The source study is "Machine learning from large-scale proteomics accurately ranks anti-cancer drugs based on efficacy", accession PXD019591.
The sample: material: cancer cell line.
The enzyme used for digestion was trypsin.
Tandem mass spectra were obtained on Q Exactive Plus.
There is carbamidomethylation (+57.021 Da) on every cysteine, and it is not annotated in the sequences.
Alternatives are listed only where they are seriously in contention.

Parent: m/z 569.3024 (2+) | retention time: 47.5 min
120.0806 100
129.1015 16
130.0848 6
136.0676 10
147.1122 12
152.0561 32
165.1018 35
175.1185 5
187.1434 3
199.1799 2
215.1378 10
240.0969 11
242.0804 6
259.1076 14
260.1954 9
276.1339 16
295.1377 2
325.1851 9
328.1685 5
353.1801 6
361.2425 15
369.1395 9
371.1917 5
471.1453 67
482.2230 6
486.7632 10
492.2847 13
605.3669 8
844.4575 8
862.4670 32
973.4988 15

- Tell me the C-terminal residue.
  Lysine, written K.

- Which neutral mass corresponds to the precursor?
  1136.590 Da. Working: subtract the proton mass 1.00728 from the m/z, then multiply by 2.

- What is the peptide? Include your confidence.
  FQEQLMTLK (0.99)

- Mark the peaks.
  {"120.0806": "Imm-F", "129.1015": "y1-H2O", "130.0848": "y1-NH3", "147.1122": "y1", "187.1434": "internal TL-CO", "215.1378": "internal TL", "259.1076": "b2-NH3", "260.1954": "y2", "276.1339": "b2", "353.1801": "internal EQL-H2O", "361.2425": "y3", "371.1917": "internal EQL", "486.7632": "y8-H2O²⁺", "492.2847": "y4", "605.3669": "y5", "844.4575": "y7-H2O", "862.4670": "y7"}

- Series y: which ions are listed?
  y1, y2, y3, y4, y5 and y7.

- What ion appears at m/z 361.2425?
  At m/z 361.2425: y3, corresponding to the last 3 residues (TLK), charge 1+.

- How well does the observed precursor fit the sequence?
  Since the calculated m/z is 569.3023, the error works out to +0.2 ppm.

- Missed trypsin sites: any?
  No site was missed.